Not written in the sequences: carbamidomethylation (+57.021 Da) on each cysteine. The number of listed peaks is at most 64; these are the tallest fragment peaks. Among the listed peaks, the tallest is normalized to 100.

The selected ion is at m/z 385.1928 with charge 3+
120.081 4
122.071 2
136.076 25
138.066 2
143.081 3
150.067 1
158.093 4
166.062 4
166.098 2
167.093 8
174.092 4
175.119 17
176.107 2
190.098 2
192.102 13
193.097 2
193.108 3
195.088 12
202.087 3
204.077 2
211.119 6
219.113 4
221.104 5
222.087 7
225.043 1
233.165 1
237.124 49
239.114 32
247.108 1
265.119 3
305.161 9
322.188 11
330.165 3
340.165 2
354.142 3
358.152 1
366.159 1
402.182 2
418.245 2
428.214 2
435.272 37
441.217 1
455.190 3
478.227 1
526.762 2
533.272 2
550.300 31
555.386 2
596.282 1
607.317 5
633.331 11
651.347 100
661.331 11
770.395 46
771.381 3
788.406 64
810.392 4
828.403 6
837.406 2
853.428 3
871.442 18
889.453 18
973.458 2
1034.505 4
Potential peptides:
1) TYTHTDLFR | confident
Mods: none; Formula: C52H76N14O16; Calculated mass: 1152.5564 Da; Backbone bonds with an ion: 8 of 8; Protein: Kelch domain-containing protein 4 (LOC113492962, A0A7E5VE23); Taxon: Trichoplusia ni
Peaks accounted for: 120.081 = Imm-F; 136.076 = Imm-Y; 158.093 = y1-17; 175.119 = y1; 211.119 = internal TH-28; 221.104 = internal TH-18; 237.124 = a2; 239.114 = internal TH; 247.108 = b2-18; 265.119 = b2; 305.161 = y2-17; 322.188 = y2; 330.165 = internal TDL; 340.165 = internal THT; 354.142 = internal HTD; 418.245 = y3-17; 435.272 = y3; 455.190 = internal THTD; 526.762 = y8^2+; 533.272 = y4-17; 550.300 = y4; 633.331 = y5-18; 651.347 = y5; 770.395 = y6-18; 771.381 = y6-17; 788.406 = y6; 871.442 = y7-18; 889.453 = y7; 1034.505 = y8-18

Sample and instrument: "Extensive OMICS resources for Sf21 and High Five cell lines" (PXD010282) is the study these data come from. Species in the dataset: Spodoptera frugiperda and Trichoplusia ni. Sample details: strain: High Five; material: cells; extract: tryptic peptides, high pH reversed-phase prefractionated; method: MaxQuant Andromeda peak list, HCD FTMS. The digestion used trypsin. Fragments with a clear isotope pattern were recalculated as singly charged ions.